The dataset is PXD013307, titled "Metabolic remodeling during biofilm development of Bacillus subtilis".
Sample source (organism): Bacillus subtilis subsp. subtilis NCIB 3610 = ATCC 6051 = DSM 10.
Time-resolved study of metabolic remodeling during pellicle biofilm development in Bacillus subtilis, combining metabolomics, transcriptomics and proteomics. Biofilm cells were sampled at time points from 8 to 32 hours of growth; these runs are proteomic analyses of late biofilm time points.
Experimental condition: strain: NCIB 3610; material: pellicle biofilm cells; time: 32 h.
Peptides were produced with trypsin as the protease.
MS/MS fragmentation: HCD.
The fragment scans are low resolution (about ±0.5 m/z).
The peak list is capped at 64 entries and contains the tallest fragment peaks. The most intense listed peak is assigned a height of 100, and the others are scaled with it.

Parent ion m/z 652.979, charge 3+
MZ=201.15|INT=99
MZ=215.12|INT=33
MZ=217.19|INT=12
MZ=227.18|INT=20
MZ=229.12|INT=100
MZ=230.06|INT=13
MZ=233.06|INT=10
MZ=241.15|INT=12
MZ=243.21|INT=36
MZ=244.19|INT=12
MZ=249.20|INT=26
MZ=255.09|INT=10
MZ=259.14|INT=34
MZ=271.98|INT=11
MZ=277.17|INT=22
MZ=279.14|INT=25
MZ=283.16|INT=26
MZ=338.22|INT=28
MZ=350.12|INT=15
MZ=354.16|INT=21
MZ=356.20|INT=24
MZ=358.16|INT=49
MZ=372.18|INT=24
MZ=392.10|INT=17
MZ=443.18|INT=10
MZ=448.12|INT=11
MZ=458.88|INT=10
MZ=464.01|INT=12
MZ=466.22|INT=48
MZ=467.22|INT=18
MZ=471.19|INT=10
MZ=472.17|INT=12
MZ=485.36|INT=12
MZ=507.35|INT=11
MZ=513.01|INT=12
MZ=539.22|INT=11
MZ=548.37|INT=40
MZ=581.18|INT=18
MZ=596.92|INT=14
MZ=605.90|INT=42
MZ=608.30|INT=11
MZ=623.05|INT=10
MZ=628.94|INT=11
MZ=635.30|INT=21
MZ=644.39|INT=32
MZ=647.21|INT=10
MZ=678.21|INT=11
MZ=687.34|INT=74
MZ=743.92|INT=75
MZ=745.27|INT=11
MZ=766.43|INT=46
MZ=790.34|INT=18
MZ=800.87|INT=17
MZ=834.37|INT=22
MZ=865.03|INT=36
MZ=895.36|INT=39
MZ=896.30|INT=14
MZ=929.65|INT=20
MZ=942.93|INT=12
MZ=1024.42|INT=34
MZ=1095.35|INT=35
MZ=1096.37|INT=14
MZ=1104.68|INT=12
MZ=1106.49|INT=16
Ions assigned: 338.22 y(2) +YR; 466.22 y(3) +K; 581.18 y(4) +D; 766.43 y(6) +NA; 895.36 y(7) +E; 1024.42 y(8) +E; 513.01 y(8)^2; 1095.35 y(9) +A; 548.37 y(9)^2; 605.90 y(10)^2 +D; 687.34 y(11)^2 +Y; 743.92 y(12)^2 +L; 800.87 y(13)^2 +L; 865.03 y(14)^2 +E; 929.65 y(15)^2 +E; 229.12 b(2) +VE; 358.16 b(3) +E; 471.19 b(4) +L; 635.30 y(5)-NH3; 644.39 b(11)-H2O^2; 201.15 a(2); 834.37 a(7); 647.21 precursor-H2O^3; 896.30 y(7) isotope; 1096.37 y(9) isotope
Possible peptides:
  VEELLYDAEENADKYR: firm, 99%
Modifications: none
Theoretical neutral mass: 1955.9113 Da
Backbone bonds with an ion: 13 of 15
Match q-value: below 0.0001
Protein match: Septation ring formation regulator EzrA (ezrA, O34894)
Location: 82-97
Residues whose order the peaks leave open: N11-A12, Y15-R16